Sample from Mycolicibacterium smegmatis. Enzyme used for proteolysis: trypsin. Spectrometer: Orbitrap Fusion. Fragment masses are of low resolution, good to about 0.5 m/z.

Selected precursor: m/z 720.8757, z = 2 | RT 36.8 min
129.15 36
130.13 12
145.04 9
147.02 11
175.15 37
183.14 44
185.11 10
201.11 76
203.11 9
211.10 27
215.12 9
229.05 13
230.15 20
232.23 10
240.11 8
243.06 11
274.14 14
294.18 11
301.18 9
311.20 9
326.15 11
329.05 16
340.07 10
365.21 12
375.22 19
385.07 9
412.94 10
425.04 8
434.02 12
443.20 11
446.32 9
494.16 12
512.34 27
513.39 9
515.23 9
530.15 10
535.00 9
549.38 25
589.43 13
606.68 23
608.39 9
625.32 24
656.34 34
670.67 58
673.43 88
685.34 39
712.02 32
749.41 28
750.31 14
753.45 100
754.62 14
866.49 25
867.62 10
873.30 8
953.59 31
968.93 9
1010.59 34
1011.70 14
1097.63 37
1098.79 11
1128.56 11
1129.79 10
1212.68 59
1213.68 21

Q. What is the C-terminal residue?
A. That is arginine (R).

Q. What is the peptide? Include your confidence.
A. EVDSGSLGALHTVR
Confidence: very high

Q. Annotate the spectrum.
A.
m/z 175.15: y(1)
m/z 201.11: a(2)
m/z 211.10: b(2)-H2O
m/z 229.05: b(2)
m/z 274.14: y(2)
m/z 326.15: b(3)-H2O
m/z 375.22: y(3)
m/z 425.04: y(8)-H2O++
m/z 434.02: y(8)++
m/z 512.34: y(4)
m/z 513.39: y(4) isotope
m/z 549.38: y(11)++
m/z 608.39: y(5)-NH3
m/z 625.32: y(5)
m/z 656.34: y(13)++
m/z 712.02: precursor-H2O++
m/z 753.45: y(7)
m/z 754.62: y(7) isotope
m/z 866.49: y(8)
m/z 867.62: y(8) isotope
m/z 953.59: y(9)
m/z 1010.59: y(10)
m/z 1011.70: y(10) isotope
m/z 1097.63: y(11)
m/z 1098.79: y(11) isotope
m/z 1212.68: y(12)
m/z 1213.68: y(12) isotope

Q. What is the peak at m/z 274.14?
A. The annotation at m/z 274.14 is y(2), which stands for the last 2 residues (VR), charge 1+.

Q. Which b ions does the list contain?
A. b2.

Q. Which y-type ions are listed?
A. y1, y2, y3, y4, y5, y7, y8, y9, y10, y11, y12 and y13.

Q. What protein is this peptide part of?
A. Myo-inositol 2-dehydrogenase (MSMEI_4532, I7GCM4), residues 133 to 146.